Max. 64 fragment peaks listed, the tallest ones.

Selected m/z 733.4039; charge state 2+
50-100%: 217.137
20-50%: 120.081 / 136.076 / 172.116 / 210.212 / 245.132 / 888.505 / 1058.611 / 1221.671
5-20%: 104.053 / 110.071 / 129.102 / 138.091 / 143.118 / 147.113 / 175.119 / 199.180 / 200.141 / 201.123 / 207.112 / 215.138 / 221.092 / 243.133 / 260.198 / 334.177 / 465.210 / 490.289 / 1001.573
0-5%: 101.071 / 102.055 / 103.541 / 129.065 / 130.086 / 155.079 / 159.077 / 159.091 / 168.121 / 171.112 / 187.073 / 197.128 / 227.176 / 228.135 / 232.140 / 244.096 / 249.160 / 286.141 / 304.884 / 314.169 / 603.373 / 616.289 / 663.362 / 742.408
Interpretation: MIYGIGLDITELK (firm)
Modifications: none | Elemental formula: C67H112N14O20S | Error: +2.3 ppm | Intensity explained: 68% | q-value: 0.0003 | Protein match: Holo-[acyl-carrier-protein] synthase (acpS, P96618) | Protein positions: 1-13 | Neutral mass: 1464.793 Da | Stretches of unproven order: M1-I2, G4-I5, G6-D8, T10-E11
Annotated peaks:
102.055  imm(E)
104.053  imm(M)
129.102  y1-H2O
130.086  y1-NH3
136.076  imm(Y)
143.118  internal GI-CO
147.113  y1
171.112  internal GI
197.128  internal IT-H2O
215.138  internal IT
217.137  a2
221.092  internal YG
228.135  internal GIG
243.133  internal EL
245.132  b2
260.198  y2
286.141  internal GLD
334.177  internal IYG
490.289  y4
603.373  y5
888.505  y8
1058.611  y10
1221.671  y11

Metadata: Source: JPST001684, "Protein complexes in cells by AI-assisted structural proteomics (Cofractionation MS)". The sample derives from Bacillus subtilis subsp. subtilis str. 168. Recorded for this sample: strain: 168. The peptides result from digestion with trypsin. Spectrometer: Q Exactive.